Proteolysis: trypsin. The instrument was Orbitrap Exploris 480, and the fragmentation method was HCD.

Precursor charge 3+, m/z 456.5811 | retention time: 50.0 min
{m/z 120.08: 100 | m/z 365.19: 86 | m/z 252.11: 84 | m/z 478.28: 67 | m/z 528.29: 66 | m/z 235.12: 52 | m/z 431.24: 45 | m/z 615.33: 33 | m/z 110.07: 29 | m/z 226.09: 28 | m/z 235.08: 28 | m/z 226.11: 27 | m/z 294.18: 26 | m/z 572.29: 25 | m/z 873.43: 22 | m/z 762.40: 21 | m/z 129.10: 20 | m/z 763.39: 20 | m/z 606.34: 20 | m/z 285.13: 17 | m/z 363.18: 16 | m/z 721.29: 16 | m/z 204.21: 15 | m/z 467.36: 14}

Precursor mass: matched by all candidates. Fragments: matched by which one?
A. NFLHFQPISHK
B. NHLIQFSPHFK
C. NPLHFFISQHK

Answer B: NHLIQFSPHFK.

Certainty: very high
Annotation: y2 at 294.18, y3 at 431.24, y4 at 528.29, y5 at 615.33, y6 at 762.40, b2 at 252.11, b3 at 365.19, b4 at 478.28, b5 at 606.34, y1-H2O at 129.10, y7-NH3 at 873.43, b2-NH3 at 235.08, internal-PH at 235.12, internal-HF at 285.13, immonium H at 110.07, immonium F at 120.08